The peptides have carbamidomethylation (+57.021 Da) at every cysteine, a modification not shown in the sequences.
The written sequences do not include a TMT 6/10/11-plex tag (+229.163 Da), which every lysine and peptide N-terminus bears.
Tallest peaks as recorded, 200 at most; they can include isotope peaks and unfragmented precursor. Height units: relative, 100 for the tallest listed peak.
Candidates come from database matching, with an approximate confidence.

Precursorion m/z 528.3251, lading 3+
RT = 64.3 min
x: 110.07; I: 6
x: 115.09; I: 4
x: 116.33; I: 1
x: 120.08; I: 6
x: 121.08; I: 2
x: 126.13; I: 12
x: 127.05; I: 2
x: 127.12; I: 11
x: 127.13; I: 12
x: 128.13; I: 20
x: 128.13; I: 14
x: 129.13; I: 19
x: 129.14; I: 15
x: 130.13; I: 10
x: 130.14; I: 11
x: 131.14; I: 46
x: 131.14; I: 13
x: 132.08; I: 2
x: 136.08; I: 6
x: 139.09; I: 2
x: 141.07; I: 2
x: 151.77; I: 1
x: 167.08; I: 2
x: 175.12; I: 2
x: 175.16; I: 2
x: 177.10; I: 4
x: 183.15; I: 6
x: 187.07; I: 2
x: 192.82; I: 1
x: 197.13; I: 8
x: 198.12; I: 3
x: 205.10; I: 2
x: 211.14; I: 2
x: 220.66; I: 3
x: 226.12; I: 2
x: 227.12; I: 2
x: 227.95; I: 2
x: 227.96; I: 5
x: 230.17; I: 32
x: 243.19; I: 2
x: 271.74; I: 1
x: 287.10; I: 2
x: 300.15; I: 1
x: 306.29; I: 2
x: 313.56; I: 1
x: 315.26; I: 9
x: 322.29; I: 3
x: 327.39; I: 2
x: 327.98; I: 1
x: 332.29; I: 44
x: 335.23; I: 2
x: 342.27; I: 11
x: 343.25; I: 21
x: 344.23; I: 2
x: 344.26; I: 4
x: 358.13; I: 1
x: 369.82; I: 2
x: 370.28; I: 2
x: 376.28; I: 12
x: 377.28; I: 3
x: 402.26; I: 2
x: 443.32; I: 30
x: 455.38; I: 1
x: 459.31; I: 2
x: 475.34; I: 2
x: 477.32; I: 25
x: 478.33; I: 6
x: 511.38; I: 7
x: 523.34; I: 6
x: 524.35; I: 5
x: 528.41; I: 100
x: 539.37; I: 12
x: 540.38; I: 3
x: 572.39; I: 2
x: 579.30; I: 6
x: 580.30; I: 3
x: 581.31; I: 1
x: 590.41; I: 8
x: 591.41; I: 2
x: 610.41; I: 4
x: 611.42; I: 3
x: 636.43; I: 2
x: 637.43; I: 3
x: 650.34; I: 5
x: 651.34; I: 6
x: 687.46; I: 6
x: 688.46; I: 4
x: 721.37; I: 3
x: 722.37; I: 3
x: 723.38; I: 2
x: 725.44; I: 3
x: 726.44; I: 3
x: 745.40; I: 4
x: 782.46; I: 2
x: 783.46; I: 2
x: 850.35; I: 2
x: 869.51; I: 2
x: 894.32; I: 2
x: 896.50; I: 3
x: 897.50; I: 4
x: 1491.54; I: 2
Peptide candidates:
1. IPVADGNPLTK, 0.99
Chemical formula: C66[13C]8H125N15[15N]2O20
Precursor error: +2.4 ppm
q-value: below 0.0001
Stretches of unproven order: P2-V3
Peak assignments:
376.28 y1
477.32 y2
590.41 y3
687.46 y4
344.23 y4++
343.25 b1
539.37 b3
610.41 b4
725.44 b5
782.46 b6
896.50 b7
459.31 y2-H2O
572.39 y3-H2O
335.23 y4-H2O++
315.26 a1
511.38 a3
287.10 int. DGN
358.13 int. ADGN
230.17 tag ion
126.13 tag reporter
127.12 tag reporter
127.13 tag reporter
128.13 tag reporter
128.13 tag reporter
129.13 tag reporter
129.14 tag reporter
130.13 tag reporter
130.14 tag reporter
131.14 tag reporter
131.14 tag reporter
344.26 b1 isotope
377.28 y1 isotope
478.33 y2 isotope
540.38 b3 isotope
591.41 y3 isotope
611.42 b4 isotope
688.46 y4 isotope
726.44 b5 isotope
783.46 b6 isotope

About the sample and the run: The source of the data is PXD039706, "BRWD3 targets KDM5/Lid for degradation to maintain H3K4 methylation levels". The sample was obtained from Drosophila melanogaster. Sample conditions: material: embryos; time: 18-24 h after egg laying; extract: anti-HA immunoprecipitation; mixed conditions: BRWD3-HA IP and Oregon-R control IP, 3 replicates each. Cleavage enzyme: trypsin. The instrument was Orbitrap Fusion, and the fragmentation method was HCD.